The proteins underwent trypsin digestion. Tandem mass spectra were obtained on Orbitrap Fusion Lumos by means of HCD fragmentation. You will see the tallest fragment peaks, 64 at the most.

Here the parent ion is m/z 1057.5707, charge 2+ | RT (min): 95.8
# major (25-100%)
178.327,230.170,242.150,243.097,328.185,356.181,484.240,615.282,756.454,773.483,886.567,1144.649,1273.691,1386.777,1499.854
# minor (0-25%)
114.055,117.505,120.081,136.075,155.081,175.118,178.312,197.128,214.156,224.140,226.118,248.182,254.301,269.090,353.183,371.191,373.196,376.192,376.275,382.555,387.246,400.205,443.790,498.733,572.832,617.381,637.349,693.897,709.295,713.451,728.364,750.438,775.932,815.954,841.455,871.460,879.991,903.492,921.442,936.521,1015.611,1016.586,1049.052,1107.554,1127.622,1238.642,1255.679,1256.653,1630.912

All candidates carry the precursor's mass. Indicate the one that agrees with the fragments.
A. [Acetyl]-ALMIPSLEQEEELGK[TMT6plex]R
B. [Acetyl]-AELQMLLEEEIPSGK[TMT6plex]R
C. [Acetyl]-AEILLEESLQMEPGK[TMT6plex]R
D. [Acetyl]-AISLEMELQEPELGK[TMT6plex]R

Answer: B
b and y ions matched in the spectrum: 2 for A, 23 for B, 6 for C and 2 for D.

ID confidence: almost certain
Ion assignments: y1+ (175.12) | y5+ (773.48) | y6+ (886.57) | y7+ (1015.61) | y8+ (1144.65) | y8++ (572.83) | y9+ (1273.69) | y9++ (637.35) | y10+ (1386.78) | y10++ (693.90) | y11+ (1499.85) | y11++ (750.44) | y12+ (1630.91) | y12++ (815.95) | y13++ (879.99) | y14++ (936.52) | b1+ (114.06) | b2+ (243.10) | b3+ (356.18) | b4+ (484.24) | b5+ (615.28) | b6+ (728.36) | b7+ (841.46) | y5-NH3+ (756.45) | y8-NH3+ (1127.62) | y9-H2O+ (1255.68) | y9-NH3+ (1256.65) | y13-NH3++ (871.46) | a3+ (328.19) | precursor-NH3++ (1049.05) | int(LQ-CO) (214.16) | int(LQ) (242.15) | int(ELQ-H2O) (353.18) | int(ELQ) (371.19) | intact tag (230.17)